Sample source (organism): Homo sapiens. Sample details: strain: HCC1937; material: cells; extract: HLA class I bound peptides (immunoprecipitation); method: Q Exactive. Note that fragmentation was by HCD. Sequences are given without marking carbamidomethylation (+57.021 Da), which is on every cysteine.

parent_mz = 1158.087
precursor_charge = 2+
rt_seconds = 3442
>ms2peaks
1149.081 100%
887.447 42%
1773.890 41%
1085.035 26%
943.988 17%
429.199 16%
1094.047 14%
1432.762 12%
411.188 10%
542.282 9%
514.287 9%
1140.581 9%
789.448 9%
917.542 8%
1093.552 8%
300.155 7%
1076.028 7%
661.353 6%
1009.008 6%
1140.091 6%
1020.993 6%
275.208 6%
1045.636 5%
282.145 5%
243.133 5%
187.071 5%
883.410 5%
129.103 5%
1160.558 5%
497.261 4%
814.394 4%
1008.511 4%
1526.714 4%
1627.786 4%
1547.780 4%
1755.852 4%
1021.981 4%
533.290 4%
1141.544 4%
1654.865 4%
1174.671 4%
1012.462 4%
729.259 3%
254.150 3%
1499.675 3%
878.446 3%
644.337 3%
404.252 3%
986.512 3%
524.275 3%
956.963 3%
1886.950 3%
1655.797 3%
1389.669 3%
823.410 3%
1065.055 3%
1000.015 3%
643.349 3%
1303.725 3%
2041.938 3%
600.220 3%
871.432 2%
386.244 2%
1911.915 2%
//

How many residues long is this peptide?
Residue count: 19.

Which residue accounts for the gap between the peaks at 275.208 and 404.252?
The residue matching the gap of 129.044 is glutamate (E), residue mass 129.043.

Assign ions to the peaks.
y2 275.208
y3 404.252
y4 533.290
y5 661.353
y6 789.448
y7 917.542
y8 1045.636
y9 1174.671
y10 1303.725
y11 1432.762
y12 1547.780
y14 1773.890
y14(2+) 887.447
y15 1886.950
y15(2+) 943.988
y16(2+) 1008.511
y17(2+) 1065.055
y18(2+) 1093.552
b2 187.071
b3 300.155
b4 429.199
b5 542.282
b8 883.410
b13 1526.714
b16 1911.915
b17(2+) 1020.993
b18(2+) 1085.035
y1-18 129.103
y3-18 386.244
y5-18 643.349
y14-18(2+) 878.446
b3-18 282.145
b4-18 411.188
b5-18 524.275
b18-18(2+) 1076.028
a5 514.287
prec-18(2+) 1149.081
internal-LE 243.133
internal-PEDEEE 729.259
y16(2+) isotope 1009.008
y18(2+) isotope 1094.047

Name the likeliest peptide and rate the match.
EGLELPEDEEEKKKQEEKK, probability 0.99